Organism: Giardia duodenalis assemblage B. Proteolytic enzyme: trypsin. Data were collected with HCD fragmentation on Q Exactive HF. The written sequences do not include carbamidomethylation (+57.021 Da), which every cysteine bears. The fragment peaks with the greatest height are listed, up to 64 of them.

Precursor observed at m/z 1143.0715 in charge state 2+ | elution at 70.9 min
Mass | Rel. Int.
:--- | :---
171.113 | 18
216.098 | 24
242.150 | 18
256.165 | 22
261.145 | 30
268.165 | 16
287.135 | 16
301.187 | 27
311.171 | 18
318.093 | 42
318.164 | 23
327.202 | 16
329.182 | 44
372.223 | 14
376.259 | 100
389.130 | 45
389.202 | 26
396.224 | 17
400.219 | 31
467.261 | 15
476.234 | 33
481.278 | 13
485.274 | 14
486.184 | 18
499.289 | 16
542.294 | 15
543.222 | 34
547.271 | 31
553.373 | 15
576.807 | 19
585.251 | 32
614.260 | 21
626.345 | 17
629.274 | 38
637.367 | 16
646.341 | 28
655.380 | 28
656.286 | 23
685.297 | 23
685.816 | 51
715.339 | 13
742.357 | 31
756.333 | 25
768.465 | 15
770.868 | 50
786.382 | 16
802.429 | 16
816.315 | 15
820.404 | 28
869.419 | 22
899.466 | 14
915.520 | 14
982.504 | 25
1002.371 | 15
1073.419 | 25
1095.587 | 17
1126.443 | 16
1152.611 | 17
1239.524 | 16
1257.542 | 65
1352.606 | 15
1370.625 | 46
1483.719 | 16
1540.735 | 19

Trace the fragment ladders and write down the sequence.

Precursor at m/z 1143.0715 and 2+, hence neutral mass 2284.128 Da.

y series | from C-terminus | start H2O + H+ (19.018):
y2 261.145: +242.127 = possibly E + L/I, or K + N
y3 318.164: +57.019 = G
y4 389.202: +71.038 = A
y5 476.234: +87.032 = S
y6 547.271: +71.037 = A
y7 646.341: +99.070 = V
y(n) 802.429: +156.088 = possibly R, or G + V
y(n) 915.520: +113.091 = L/I
From the final y ion to the whole peptide (MH+): 1369.62 = unidentified residues

For the b series, read from the N-terminus and start from a proton (1.007):
b(n) 318.093: +317.086 = unidentified residues
b(n) 389.130: +71.037 = A
b(n) 486.184: +97.054 = P
b(n) 585.251: +99.067 = V
b(n) 656.286: +71.035 = A
b(n) 816.315: +160.029 = C(+57.02)
b(n) 1002.371: +186.056 = possibly A + D, or E + G
b(n) 1073.419: +71.048 = A
b(n) 1257.542: +184.123 = possibly A + L/I
b(n) 1370.625: +113.083 = L/I
b(n) 1483.719: +113.094 = L/I
b(n) 1540.735: +57.016 = G

Joining the ladders at b 1540.735 and y 646.341: 99.07 = V

That gives (317.086 Da)APVAC(186.056 Da)A(184.123 Da)LLGVVASAG(242.127 Da); these steps do not settle the rest. Leu and Ile weigh the same, so both are written L.

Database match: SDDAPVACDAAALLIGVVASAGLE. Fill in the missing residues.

317.086 = SDD (calculated 317.086)
186.056 = DA (calculated 186.064)
184.123 = AL (calculated 184.121)
242.127 = LE (calculated 242.127)
The whole peptide comes to 2284.126 Da, against 2284.128 measured.

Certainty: almost certain, 99%
Interpreted peaks:
261.145 → y2
318.164 → y3
389.202 → y4
476.234 → y5
547.271 → y6
646.341 → y7
802.429 → y9
915.520 → y10
318.093 → b3
389.130 → b4
486.184 → b5
585.251 → b6
656.286 → b7
816.315 → b8
1002.371 → b10
1073.419 → b11
1257.542 → b13
1370.625 → b14
1483.719 → b15
1540.735 → b16
1126.443 → b12-H2O
1239.524 → b13-H2O
1352.606 → b14-H2O
216.098 → internal SAG
242.150 → internal AGL
256.165 → internal AAL
268.165 → internal APV
287.135 → internal ASAG
327.202 → internal AAAL
329.182 → internal VASA
543.222 → internal PVACD
614.260 → internal PVACDA